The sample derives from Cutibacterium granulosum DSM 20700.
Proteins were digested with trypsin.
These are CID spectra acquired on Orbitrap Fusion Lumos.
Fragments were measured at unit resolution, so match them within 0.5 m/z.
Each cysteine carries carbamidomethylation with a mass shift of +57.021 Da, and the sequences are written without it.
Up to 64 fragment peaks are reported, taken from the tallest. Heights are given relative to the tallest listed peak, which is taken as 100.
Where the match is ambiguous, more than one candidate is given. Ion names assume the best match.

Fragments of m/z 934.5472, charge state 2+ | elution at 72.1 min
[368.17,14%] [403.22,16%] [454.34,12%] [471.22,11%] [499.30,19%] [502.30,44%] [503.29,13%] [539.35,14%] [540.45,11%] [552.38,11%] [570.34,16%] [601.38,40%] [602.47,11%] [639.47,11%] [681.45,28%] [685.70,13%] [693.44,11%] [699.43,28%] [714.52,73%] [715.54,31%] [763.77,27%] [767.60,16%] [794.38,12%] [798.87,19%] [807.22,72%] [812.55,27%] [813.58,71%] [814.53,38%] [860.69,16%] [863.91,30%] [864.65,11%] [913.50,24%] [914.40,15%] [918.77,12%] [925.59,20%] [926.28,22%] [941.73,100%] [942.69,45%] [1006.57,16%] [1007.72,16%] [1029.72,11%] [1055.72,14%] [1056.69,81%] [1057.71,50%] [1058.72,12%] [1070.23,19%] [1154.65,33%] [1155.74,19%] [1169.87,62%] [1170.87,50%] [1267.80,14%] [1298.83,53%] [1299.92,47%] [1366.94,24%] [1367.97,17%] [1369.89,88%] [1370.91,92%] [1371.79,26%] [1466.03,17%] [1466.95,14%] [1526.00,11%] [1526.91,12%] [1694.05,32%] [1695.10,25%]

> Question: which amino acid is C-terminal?
Arginine, R.

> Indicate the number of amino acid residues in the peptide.
18 residues long.

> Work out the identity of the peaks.
403.22 y3, 502.30 y4, 601.38 y5, 714.52 y6, 813.58 y7, 941.73 y8, 1056.69 y9, 1169.87 y10, 1298.83 y11, 1369.89 y12, 685.70 y12 2+, 1526.00 y14, 763.77 y14 2+, 807.22 y15 2+, 863.91 y16 2+, 499.30 b6, 570.34 b7, 699.43 b8, 812.55 b9, 1055.72 b11, 1154.65 b12, 1267.80 b13, 1366.94 b14, 1466.03 b15, 1694.05 b17, 552.38 b7-H2O, 681.45 b8-H2O, 925.59 parent-H2O 2+, 503.29 y4 13C, 602.47 y5 13C, 715.54 y6 13C, 814.53 y7 13C, 942.69 y8 13C, 1057.71 y9 13C, 1155.74 b12 13C, 1170.87 y10 13C, 1299.92 y11 13C, 1367.97 b14 13C, 1370.91 y12 13C, 1466.95 b15 13C, 1526.91 y14 13C, 1695.10 b17 13C

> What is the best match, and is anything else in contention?
AALSGVAELDKVLVVLDR, 0.99

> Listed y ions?
y3, y4, y5, y6, y7, y8, y9, y10, y11, y12, y14, y15 and y16.

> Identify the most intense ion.
At m/z 941.73: y8, corresponding to the last 8 residues (KVLVVLDR), charge 1+.

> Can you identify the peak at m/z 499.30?
The ion observed at m/z 499.30 is b6. It represents the first 6 residues (AALSGV), charge 1+.